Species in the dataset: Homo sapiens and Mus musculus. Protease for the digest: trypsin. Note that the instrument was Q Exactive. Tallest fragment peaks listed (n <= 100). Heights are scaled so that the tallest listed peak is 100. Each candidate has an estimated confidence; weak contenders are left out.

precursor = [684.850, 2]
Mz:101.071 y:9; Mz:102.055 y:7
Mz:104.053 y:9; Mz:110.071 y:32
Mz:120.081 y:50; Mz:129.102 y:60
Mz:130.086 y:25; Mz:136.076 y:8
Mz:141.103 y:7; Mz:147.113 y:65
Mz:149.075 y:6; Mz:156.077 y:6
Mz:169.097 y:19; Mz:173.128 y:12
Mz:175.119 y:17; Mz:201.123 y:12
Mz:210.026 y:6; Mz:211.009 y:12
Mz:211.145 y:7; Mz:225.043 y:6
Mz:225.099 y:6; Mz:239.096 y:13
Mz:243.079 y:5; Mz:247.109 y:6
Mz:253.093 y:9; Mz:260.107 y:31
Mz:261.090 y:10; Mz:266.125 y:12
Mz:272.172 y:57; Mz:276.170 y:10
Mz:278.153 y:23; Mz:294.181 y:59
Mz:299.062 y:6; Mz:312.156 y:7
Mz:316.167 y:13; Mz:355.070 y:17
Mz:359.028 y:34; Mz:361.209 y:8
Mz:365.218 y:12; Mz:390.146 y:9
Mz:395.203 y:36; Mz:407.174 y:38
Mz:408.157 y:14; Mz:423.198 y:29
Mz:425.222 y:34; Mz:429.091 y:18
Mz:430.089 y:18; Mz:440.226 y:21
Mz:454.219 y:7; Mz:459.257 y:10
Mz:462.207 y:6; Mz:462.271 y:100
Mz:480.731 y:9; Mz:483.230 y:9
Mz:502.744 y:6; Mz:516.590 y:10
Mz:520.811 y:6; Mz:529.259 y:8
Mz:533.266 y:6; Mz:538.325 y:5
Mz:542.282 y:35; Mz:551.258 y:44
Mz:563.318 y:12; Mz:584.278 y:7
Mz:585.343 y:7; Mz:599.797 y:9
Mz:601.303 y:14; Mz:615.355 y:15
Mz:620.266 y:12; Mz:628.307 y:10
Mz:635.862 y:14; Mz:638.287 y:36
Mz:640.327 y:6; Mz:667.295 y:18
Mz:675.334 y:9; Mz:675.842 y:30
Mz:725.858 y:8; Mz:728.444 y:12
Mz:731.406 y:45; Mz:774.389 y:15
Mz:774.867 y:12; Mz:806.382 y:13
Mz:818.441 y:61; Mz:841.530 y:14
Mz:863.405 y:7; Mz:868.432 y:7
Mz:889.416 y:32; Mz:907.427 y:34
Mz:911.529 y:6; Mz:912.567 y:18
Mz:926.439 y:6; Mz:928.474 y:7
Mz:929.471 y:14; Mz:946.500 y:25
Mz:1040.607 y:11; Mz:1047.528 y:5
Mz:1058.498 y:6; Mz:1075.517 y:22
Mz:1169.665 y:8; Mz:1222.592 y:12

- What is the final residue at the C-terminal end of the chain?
  Lysine [K].

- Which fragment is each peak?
  y4: 462.271
y1: 147.113
y8: 818.441
y1-H2O: 129.102
y2: 294.181
immonium F: 120.081
y7: 731.406
b5: 551.258
b6: 638.287
a4: 395.203
y10++: 542.282
b9: 907.427
b9-H2O: 889.416
immonium H: 110.071
p-H2O++: 675.842
b4: 423.198
y9: 946.500
y1-NH3: 130.086
b11: 1075.517
PA internal: 169.097
y9-NH3: 929.471
PAF internal: 316.167
b8: 806.382
y3: 365.218
y5: 563.318
b12: 1222.592
HQ internal: 266.125
y2-H2O: 276.170
y12++: 628.307
y11++: 599.797
immonium Q: 101.071
DH internal: 253.093
b11-H2O++: 529.259
b9++: 454.219
PA-CO internal: 141.103
b10++: 502.744
b11-NH3: 1058.498
DH-CO internal: 225.099
a11: 1047.528

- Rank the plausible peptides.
  LGDHQSPATPAFK (firm, 99%)

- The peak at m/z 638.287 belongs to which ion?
  That's b6 at m/z 638.287, in other words the first 6 residues (LGDHQS), charge 1+.

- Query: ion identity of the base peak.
  m/z 462.271 is assigned as y4, that is, the last 4 residues (PAFK), charge 1+.

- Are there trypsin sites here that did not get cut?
  Count: 0.